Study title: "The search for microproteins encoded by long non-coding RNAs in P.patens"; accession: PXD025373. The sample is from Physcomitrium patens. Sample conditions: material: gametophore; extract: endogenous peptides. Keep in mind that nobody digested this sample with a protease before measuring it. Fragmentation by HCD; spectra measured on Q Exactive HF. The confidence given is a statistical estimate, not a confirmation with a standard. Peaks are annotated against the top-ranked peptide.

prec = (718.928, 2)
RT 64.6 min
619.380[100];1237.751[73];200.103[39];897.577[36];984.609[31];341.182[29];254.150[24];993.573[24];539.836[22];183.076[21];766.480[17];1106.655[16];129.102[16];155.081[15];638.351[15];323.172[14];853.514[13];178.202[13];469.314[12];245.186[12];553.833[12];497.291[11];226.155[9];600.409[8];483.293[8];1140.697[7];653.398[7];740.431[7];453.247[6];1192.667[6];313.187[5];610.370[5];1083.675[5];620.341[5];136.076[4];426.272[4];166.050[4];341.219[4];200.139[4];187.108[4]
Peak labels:
245.19 → y2 +LL
600.41 → y5 +KNL
897.58 → y8 +PSL
984.61 → y9 +S
1083.68 → y10 +V
1140.70 → y11 +G
1237.75 → y12 +P
619.38 → y12(2+)
200.10 → b2 +AQ
453.25 → b5 +PGV
1192.67 → b12
610.37 → y12-18(2+)
183.08 → b2-17
155.08 → int PG
187.11 → int VS
254.15 → int PGV
341.18 → int PGVS
341.22 → int NLL
426.27 → int PSLK
469.31 → int LKNL
653.40 → int PSLKNL
Best candidate: AQPGVSPSLKNLLL
How sure: near certain
PTMs: none
Elemental formula: C65H113N17O19
Monoisotopic mass: 1435.8399 Da
Intensity explained: 67%
Bond coverage: 7 of 13
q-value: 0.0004
Measured neutral mass: 1435.841 Da